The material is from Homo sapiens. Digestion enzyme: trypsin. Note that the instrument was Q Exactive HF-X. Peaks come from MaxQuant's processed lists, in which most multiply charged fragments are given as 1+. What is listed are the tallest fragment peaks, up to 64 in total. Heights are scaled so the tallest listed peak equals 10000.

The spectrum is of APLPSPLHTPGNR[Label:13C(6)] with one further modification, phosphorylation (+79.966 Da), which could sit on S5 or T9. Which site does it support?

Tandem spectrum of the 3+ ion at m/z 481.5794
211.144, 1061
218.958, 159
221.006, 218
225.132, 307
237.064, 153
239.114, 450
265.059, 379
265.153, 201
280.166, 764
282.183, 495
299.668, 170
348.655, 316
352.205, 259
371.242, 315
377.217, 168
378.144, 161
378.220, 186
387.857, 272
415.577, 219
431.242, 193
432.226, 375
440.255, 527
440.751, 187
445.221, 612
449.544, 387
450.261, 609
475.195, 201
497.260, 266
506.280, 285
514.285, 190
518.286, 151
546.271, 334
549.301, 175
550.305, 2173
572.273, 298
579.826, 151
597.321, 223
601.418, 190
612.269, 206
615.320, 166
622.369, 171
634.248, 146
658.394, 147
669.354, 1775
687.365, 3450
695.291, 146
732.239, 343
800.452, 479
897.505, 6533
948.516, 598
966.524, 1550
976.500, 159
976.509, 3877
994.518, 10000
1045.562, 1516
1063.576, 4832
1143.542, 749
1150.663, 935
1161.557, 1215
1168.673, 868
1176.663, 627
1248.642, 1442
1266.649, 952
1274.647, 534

The ion evidence from y(5) at 550.305, y(6) at 687.365 and y(8) at 897.505 matches a modified S5 and not a modification on T9. S5 is the modified position, so the peptide reads APLPS[Phospho]PLHTPGNR[Label:13C(6)].

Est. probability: 99%
Annotation: 352.21 -> y(3), 225.13 -> y(4)++, 550.31 -> y(5), 687.37 -> y(6), 800.45 -> y(7), 897.51 -> y(8), 1161.56 -> y(10), 387.86 -> y(10)+++, 1274.65 -> y(11), 282.18 -> b(3), 546.27 -> b(10)++, 669.35 -> y(6)-H2O, 440.26 -> y(8)-H2O++, 966.52 -> y(9)-H3PO4, 1063.58 -> y(10)-H3PO4, 1143.54 -> y(10)-H2O, 572.27 -> y(10)-H2O++, 1176.66 -> y(11)-H3PO4, 658.39 -> b(7)-H3PO4, 211.14 -> int PL, 237.06 -> int PS[Phospho]-CO, 239.11 -> int HT, 265.06 -> int PS[Phospho], 378.14 -> int LPS[Phospho], 475.20 -> int PLPS[Phospho]